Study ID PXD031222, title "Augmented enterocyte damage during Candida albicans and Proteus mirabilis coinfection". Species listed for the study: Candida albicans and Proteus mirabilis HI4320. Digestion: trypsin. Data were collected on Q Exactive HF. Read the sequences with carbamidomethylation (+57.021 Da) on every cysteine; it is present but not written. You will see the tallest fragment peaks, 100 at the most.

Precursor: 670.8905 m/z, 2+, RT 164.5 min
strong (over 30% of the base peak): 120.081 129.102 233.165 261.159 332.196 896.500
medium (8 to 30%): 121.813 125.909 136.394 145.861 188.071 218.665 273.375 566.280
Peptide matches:
1) LFAIPEVLWPR [fairly high]
Mods: none
Chemical formula: C67H101N15O14
Error: +0.9 ppm
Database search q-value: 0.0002
Taxon: Proteus mirabilis
Neutral mass: 1339.766 Da
Interpreted peaks:
- 261.159: b2+
- 896.500: y7+
- 233.165: a2+
- 120.081: F immonium
- 332.196: b3+